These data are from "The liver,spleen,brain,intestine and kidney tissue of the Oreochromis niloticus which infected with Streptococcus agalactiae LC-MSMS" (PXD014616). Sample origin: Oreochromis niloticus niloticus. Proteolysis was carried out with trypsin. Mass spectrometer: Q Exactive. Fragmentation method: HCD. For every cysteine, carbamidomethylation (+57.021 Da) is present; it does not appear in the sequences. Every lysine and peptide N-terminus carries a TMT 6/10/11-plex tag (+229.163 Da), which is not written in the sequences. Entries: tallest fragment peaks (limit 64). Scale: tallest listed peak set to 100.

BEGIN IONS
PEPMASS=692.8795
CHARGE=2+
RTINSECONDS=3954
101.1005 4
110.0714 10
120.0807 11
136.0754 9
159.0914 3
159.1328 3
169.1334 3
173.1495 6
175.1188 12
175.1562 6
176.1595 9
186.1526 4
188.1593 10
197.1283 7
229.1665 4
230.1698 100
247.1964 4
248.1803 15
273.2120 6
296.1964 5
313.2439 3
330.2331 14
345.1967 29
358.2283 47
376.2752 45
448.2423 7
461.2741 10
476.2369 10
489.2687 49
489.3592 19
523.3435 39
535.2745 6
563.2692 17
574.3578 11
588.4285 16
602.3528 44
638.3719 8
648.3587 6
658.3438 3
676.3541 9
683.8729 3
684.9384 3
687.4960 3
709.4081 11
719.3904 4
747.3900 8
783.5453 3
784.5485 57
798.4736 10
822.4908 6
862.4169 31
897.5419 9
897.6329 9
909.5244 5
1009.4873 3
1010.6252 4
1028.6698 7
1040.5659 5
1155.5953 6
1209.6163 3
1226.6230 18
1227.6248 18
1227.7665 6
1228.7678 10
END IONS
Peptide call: DMSLADFK 99%
Mods: only the fixed ones
Error: -2.1 ppm
Matched intensity: 42%
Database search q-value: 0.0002
From protein: Thioredoxin-dependent peroxide reductase, mitochondrial (PRDX3, I3JVX4)
Residues: 77-84
Species: Oreochromis niloticus
Order not shown by the fragments: none
Annotation: 120.0807 (F immonium), 230.1698 (cleaved tag), 345.1967 (b1), 376.2752 (y1), 448.2423 (a2), 476.2369 (b2), 523.3435 (y2), 535.2745 (a3), 563.2692 (b3), 638.3719 (y3), 648.3587 (a4), 658.3438 (b4-H2O), 676.3541 (b4), 683.8729 (prec-H2O++), 709.4081 (y4), 719.3904 (a5), 747.3900 (b5), 822.4908 (y5), 862.4169 (b6), 909.5244 (y6), 1009.4873 (b7), 1040.5659 (y7)
Another precursor seems to contribute: QMLPVVLK (2+), giving 489.2687 (b2), 489.3592 (y2), 588.4285 (y3), 602.3528 (b3), 687.4960 (y4), 784.5485 (y5), 798.4736 (b5), 897.5419 (b6), 897.6329 (y6), 1010.6252 (b7), 1028.6698 (y7)